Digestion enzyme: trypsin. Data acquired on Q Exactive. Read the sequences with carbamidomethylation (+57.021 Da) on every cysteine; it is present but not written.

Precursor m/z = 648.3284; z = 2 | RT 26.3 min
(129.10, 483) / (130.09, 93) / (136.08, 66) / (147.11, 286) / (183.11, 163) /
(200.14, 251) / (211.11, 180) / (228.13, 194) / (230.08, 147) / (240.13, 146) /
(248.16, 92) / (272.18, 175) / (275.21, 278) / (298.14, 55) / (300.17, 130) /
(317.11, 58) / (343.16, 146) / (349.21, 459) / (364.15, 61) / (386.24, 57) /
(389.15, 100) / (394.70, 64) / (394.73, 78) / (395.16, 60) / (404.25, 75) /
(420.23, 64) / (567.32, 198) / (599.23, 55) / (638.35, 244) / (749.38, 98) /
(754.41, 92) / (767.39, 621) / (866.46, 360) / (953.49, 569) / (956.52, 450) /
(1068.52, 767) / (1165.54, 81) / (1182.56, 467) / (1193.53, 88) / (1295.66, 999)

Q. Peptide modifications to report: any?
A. None.

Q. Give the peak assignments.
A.
147.11: y1
275.21: y2
404.25: y3
567.32: y4
638.35: y5
767.39: y6
866.46: y7
953.49: y8
1068.52: y9
1182.56: y10
228.13: b2
343.16: b3
129.10: y1-18
130.09: y1-17
386.24: y3-18
749.38: y6-18
1165.54: y10-17
211.11: b2-17
200.14: a2
1295.66: parent
230.08: int ND
317.11: int NDS
364.15: int EAY
136.08: immonium Y

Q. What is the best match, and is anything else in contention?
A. INDSVEAYEKK
Certainty: confident